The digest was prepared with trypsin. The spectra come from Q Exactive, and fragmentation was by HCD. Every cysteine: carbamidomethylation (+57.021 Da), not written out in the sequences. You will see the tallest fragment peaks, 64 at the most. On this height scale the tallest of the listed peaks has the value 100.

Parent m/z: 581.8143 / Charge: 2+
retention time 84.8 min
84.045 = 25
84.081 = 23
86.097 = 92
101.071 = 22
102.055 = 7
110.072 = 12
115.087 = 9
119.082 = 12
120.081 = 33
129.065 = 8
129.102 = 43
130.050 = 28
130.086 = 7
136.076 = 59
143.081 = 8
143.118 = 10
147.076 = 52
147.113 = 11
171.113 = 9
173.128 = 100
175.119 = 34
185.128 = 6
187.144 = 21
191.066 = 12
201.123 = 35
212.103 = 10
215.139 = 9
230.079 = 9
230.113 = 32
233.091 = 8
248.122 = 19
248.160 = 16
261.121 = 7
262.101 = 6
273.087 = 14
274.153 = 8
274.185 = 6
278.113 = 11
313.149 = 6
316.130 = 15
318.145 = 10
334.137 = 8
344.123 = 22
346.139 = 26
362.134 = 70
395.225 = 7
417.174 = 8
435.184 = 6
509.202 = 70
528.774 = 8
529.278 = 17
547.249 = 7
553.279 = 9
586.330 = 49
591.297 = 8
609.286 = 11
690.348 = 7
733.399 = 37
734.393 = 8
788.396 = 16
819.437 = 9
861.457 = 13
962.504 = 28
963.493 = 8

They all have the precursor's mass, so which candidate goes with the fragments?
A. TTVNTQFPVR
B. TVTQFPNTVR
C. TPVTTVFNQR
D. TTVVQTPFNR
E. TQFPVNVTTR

Option: B; peptide: TVTQFPNTVR.

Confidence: 99%
Explained peaks: y1 (175.119), y2 (274.185), y5 (586.330), y6 (733.399), y7 (861.457), y8 (962.504), b2 (201.123), b7 (788.396), a2 (173.128), PNT internal (313.149), imm(Q-NH3) (84.045), imm(Q) (101.071), imm(F) (120.081)